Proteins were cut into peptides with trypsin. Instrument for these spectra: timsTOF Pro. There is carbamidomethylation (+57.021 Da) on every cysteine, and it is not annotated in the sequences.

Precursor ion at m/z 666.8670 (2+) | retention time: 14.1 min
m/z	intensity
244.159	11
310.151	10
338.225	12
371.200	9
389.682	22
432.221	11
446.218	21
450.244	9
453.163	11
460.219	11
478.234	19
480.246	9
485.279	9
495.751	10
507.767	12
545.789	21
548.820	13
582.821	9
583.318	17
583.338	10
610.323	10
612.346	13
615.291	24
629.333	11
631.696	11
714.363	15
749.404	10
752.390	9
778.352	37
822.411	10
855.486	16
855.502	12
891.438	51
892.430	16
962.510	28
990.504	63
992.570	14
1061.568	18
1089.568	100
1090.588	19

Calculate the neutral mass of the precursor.
That works out to 1331.719 Da: (m/z − 1.00728) × 2.

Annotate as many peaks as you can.
244.159 y2 | 855.502 y7 | 582.821 y10^2+ | 478.234 b5 | 615.291 b6 | 778.352 b7 | 389.682 b7^2+ | 891.438 b8 | 446.218 b8^2+ | 990.504 b9 | 495.751 b9^2+ | 1089.568 b10 | 460.219 b5-H2O | 962.510 a9 | 1061.568 a10

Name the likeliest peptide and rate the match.
PAATHHYLVVPK
Conf.: 0.99
Runners-up: none

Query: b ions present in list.
b5, b6, b7, b8, b9 and b10.

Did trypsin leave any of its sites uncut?
None were missed.

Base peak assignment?
The peak at m/z 1089.568 belongs to b10, i.e. the first 10 residues (PAATHHYLVV), charge 1+.

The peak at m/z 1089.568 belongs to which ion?
m/z 1089.568 represents b10, namely the first 10 residues (PAATHHYLVV), charge 1+.